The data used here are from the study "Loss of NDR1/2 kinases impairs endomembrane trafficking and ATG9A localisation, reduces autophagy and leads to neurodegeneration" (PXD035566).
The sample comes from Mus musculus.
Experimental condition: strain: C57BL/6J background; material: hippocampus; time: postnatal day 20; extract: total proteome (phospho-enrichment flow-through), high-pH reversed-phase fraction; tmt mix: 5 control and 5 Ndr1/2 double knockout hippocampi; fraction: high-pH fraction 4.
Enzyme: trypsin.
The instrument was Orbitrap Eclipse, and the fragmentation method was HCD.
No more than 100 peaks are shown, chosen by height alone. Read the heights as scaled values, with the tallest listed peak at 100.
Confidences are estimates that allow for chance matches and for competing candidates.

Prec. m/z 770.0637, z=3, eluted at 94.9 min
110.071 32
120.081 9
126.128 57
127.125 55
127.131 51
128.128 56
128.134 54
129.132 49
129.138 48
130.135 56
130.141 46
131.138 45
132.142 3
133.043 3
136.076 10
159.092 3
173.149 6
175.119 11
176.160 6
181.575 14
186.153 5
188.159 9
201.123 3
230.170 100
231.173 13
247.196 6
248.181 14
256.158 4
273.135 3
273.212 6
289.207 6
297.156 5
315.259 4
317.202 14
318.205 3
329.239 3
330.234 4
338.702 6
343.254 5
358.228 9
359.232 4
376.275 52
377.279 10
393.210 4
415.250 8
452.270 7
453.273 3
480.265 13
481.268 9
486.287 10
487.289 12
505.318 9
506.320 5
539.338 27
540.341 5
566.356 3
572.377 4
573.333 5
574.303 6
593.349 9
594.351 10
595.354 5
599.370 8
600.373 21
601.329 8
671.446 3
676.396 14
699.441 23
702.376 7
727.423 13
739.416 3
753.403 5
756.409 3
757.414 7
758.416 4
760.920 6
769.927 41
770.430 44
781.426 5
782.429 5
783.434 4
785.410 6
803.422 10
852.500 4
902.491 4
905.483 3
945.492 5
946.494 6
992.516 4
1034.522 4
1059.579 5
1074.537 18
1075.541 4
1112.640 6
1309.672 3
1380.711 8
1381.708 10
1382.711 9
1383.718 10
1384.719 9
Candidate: [TMT6plex]-QGWTTVGDLEGC[Carbamidomethyl]VHYK[TMT6plex]
Confidence in the match: confident, 99%
PTMs: a TMT 6/10/11-plex tag on the N-terminus, carbamidomethylation on C12 and a TMT 6/10/11-plex tag on K16
Error: -1.3 ppm
Intensity explained: 63%
Cleavages seen: 11 of 15
Measured neutral mass: 2307.169 Da
Order not fixed by the main ion series: G7-D8, L9-E10, G11-V13
Assignments: 110.07 H immonium | 126.13 reporter ion | 127.13 reporter ion | 127.13 reporter ion | 128.13 reporter ion | 128.13 reporter ion | 129.13 reporter ion | 129.14 reporter ion | 130.14 reporter ion | 130.14 reporter ion | 131.14 reporter ion | 132.14 reporter ion M+1 | 133.04 C(cam) immonium | 136.08 Y immonium | 159.09 W immonium | 230.17 tag ion | 231.17 tag ion M+1 | 330.23 a_1 | 338.70 y_3^2 | 358.23 b_1 | 359.23 b_1 M+1 | 376.28 y_1 | 377.28 y_1 M+1 | 415.25 b_2 | 539.34 y_2 | 540.34 y_2 M+1 | 573.33 a_3 | 601.33 b_3 | 676.40 y_3 | 702.38 b_4 | 785.41 b_5-H2O | 803.42 b_5 | 902.49 b_6 | 992.52 y_6 | 1074.54 b_8 | 1075.54 b_8 M+1